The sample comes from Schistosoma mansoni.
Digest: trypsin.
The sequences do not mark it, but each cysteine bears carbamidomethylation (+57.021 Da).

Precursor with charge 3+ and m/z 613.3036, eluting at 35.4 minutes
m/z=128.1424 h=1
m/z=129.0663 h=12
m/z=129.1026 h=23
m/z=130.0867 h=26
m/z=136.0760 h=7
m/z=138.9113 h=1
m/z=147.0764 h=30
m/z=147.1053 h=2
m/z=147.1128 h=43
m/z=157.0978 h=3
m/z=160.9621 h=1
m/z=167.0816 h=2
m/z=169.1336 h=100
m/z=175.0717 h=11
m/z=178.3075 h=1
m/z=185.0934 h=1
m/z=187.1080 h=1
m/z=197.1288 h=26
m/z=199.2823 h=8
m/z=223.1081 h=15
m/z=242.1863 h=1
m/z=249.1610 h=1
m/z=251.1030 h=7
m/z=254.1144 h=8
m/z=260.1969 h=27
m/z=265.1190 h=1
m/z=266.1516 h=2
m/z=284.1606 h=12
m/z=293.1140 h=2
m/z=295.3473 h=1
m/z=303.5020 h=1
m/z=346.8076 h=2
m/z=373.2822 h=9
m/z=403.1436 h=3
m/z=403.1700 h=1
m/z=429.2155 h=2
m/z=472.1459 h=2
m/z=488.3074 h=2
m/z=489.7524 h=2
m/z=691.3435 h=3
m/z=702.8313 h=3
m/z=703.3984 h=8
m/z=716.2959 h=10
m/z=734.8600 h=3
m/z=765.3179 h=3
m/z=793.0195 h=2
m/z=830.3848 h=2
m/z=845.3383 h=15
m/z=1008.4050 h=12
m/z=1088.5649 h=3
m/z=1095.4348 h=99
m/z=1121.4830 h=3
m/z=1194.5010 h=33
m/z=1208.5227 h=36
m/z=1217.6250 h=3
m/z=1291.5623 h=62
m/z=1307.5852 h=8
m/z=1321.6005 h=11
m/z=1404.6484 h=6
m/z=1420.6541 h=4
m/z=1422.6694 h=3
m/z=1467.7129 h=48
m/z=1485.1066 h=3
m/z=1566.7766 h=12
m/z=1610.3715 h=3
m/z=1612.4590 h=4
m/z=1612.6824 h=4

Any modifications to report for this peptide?
No, there is none to report.

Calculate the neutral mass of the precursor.
From (m/z − 1.00728) × 3 we get 1836.889 Da.

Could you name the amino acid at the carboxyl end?
Residue: lysine (K).

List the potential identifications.
SSPVSYEGGRDTNDIIK (99%)

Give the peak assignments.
[(129.1026, "y1-H2O"), (130.0867, "y1-NH3"), (136.0760, "imm Y"), (147.0764, "a2"), (147.1128, "y1"), (175.0717, "b2"), (242.1863, "y2-H2O"), (254.1144, "b3-H2O"), (260.1969, "y2"), (266.1516, "internal-SPV-H2O"), (284.1606, "internal-SPV"), (373.2822, "y3"), (488.3074, "y4"), (703.3984, "y6"), (1088.5649, "y10"), (1217.6250, "y11"), (1467.7129, "y13"), (1566.7766, "y14")]

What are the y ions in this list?
y1, y2, y3, y4, y6, y10, y11, y13 and y14.

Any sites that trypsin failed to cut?
missed=1; after R10.

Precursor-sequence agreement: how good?
The m/z calculates to 613.3024, so the error is +2.0 ppm.

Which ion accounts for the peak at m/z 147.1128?
m/z 147.1128 is y1: the last residue (K), charge 1+.